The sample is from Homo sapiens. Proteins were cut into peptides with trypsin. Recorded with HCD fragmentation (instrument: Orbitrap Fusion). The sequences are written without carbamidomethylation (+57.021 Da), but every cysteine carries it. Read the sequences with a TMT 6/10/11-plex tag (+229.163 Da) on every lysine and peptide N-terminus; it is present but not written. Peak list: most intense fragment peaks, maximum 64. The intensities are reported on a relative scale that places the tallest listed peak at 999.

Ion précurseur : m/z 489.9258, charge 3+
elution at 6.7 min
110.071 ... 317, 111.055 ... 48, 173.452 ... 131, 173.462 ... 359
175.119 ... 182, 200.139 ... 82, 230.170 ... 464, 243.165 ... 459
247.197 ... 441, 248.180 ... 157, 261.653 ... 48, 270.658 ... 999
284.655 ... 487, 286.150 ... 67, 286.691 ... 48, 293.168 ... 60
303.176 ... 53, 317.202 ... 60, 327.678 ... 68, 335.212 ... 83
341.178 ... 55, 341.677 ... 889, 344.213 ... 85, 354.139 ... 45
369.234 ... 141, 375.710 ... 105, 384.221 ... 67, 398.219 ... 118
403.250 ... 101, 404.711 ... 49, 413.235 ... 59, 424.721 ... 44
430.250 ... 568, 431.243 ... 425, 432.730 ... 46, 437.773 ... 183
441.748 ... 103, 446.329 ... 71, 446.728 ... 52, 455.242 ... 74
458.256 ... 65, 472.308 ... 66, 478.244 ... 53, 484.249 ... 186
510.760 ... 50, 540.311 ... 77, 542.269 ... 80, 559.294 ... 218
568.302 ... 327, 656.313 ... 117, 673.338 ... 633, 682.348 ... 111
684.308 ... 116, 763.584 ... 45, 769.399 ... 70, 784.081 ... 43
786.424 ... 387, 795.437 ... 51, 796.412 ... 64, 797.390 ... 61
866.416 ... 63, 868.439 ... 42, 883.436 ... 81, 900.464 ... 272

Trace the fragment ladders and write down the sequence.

Precursor neutral mass is 1466.756 Da (m/z 489.9258, charge state 3+).

y ions, from the C-terminus, starting at water plus a proton (19.018):
y1 175.119: +156.101 = R
y2 303.176: +128.057 = Q
y4 559.294: +256.118 = maybe Q + Q
y5 673.338: +114.044 = N
y6 786.424: +113.086 = L/I
y7 900.464: +114.040 = N
MH+ minus the last y ion: 567.30 = a gap, left open

b ions: N-terminus first, starting mass one proton (1.007):
b1 344.213: +343.206 = N with the terminal +229.16
b2 431.243: +87.030 = S
b3 568.302: +137.059 = H
b4 682.348: +114.046 = N
b5 795.437: +113.089 = L/I

Sequence with mass gaps: NSHNLN{256.118}QR. I and L are not distinguished.

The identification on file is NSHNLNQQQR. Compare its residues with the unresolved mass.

- QQ: calculated 256.117, observed 256.118
Whole peptide: calculated 1466.754 Da, measured 1466.756.

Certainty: very high, 99%
Peaks accounted for: 110.07 (imm. H) | 175.12 (y1) | 230.17 (intact tag) | 284.66 (b3++) | 286.15 (y2-NH3) | 303.18 (y2) | 341.68 (b4++) | 344.21 (b1) | 398.22 (b5++) | 403.25 (a2) | 413.24 (b2-H2O) | 431.24 (b2) | 446.73 (b6-NH3++) | 455.24 (b6++) | 484.25 (precursor-NH3+++) | 510.76 (b7-NH3++) | 540.31 (a3) | 542.27 (y4-NH3) | 559.29 (y4) | 568.30 (b3) | 656.31 (y5-NH3) | 673.34 (y5) | 682.35 (b4) | 769.40 (y6-NH3) | 786.42 (y6) | 795.44 (b5) | 883.44 (y7-NH3) | 900.46 (y7)